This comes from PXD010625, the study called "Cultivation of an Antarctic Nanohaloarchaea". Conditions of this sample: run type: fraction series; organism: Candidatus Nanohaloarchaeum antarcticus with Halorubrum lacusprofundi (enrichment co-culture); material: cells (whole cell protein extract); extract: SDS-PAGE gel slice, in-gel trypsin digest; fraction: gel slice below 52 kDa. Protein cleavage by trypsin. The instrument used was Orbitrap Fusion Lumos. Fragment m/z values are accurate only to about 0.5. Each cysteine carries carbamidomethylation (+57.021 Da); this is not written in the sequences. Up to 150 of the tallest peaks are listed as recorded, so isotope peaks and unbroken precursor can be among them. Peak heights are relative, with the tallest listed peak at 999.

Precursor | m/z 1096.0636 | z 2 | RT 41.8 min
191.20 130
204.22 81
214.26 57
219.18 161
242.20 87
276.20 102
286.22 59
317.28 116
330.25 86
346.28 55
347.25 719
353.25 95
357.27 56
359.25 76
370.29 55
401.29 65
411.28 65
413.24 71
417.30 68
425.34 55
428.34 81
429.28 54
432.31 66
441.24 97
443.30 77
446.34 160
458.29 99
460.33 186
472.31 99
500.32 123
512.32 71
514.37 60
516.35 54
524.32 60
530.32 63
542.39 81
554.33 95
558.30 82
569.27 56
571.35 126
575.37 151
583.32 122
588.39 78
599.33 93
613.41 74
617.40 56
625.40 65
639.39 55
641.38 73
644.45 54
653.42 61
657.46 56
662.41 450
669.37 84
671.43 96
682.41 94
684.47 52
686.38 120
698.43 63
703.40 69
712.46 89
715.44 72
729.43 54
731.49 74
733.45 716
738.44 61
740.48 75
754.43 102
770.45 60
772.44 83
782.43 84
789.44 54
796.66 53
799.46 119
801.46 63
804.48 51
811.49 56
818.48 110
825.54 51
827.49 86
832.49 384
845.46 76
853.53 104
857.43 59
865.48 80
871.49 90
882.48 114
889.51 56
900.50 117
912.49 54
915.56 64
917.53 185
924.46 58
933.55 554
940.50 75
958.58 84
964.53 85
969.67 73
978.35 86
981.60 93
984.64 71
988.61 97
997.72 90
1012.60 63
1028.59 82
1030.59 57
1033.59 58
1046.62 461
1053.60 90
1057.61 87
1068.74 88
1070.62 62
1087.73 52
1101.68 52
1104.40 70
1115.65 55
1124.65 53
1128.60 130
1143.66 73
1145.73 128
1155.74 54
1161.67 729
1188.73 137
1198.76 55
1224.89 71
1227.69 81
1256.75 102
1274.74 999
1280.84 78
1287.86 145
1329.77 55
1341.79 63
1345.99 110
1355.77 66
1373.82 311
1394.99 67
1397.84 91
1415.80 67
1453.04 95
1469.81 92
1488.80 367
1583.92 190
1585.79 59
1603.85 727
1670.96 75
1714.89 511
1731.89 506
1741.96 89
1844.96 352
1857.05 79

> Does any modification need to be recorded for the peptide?
Nope.

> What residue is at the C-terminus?
Lysine (K)

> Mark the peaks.
191.20 a2, 204.22 y2, 219.18 b2, 317.28 y3, 330.25 b3-NH3, 347.25 b3, 428.34 y4-H2O, 432.31 a4, 443.30 b4-NH3, 446.34 y4, 460.33 b4, 558.30 y5-NH3, 571.35 b5-NH3, 575.37 y5, 588.39 b5, 644.45 y6-H2O, 662.41 y6, 686.38 b6-NH3, 703.40 b6, 715.44 y7-H2O, 733.45 y7, 801.46 b7-NH3, 818.48 b7, 832.49 y8, 889.51 a8, 900.50 b8-NH3, 915.56 y9-H2O, 917.53 b8, 933.55 y9, 1012.60 b9-H2O, 1028.59 y10-H2O, 1030.59 b9, 1046.62 y10, 1128.60 b10-NH3, 1143.66 y11-H2O, 1145.73 b10, 1161.67 y11, 1256.75 y12-H2O, 1274.74 y12, 1341.79 b12-H2O, 1355.77 y13-H2O, 1373.82 y13, 1488.80 y14, 1585.79 y15-H2O, 1603.85 y15, 1714.89 y16-NH3, 1731.89 y16, 1844.96 y17, 1857.05 b17-H2O

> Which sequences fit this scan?
AFQIQDDVLDLTVASEELGK (99%)